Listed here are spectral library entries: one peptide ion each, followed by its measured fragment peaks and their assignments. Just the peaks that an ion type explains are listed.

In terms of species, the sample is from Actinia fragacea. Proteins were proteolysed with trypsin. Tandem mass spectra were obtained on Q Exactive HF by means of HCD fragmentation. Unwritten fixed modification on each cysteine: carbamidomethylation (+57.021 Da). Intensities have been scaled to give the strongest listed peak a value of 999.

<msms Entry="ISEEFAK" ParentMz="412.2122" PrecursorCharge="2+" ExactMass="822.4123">
<mass>710.331 346.122 365.216 218.149 623.299 129.102 173.128 147.112 494.258 120.080 217.081 201.122 493.189 130.086 692.319 102.055 476.247 259.091 605.288 189.086 277.116 388.147 406.157 200.138 183.112</mass>
<int>999 261 235 231 190 181 181 166 159 157 155 104 93 71 65 64 60 56 50 46 44 42 41 36 27</int>
<annotation>"y(6)" "internal SEE" "y(3)" "y(2)" "y(5)" "y(1)-H2O" "a(2)" "y(1)" "y(4)" "imm(F)" "internal SE" "b(2)" "internal SEEF" "y(1)-NH3" "y(6)-H2O" "imm(E)" "y(4)-H2O" "internal EE" "y(5)-H2O" "internal SE-CO" "internal EF" "internal EEF-H2O" "internal EEF" "y(2)-H2O" "b(2)-H2O"</annotation>
</msms>
Estimated probability: 0.99

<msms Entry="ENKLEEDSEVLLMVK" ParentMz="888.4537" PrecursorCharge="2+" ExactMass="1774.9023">
<mass>129.102 1291.638 1404.725 879.447 147.112 1162.608 377.220 467.257 485.268 246.180 229.154 766.910 130.086 354.176 1033.546 918.523 490.302 614.312 104.053 596.300 1074.449 603.387 1286.599 1387.697 372.186 226.082 468.241</mass>
<int>999 649 518 439 399 387 380 359 347 331 316 305 215 191 190 180 159 157 155 132 127 124 124 120 115 112 111</int>
<annotation>"y(1)-H2O" "y(11)" "y(12)" "precursor-H2O 2+" "y(1)" "y(10)" "y(3)" "b(4)-H2O" "b(4)" "y(2)" "y(2)-NH3" "y(13) 2+" "y(1)-NH3" "b(3)-H2O" "y(9)" "y(8)" "y(4)" "b(5)" "imm(M)" "b(5)-H2O" "b(9)" "y(5)" "b(11)" "y(12)-NH3" "b(3)" "b(2)-H2O" "b(4)-NH3"</annotation>
</msms>
Estimated probability: 0.99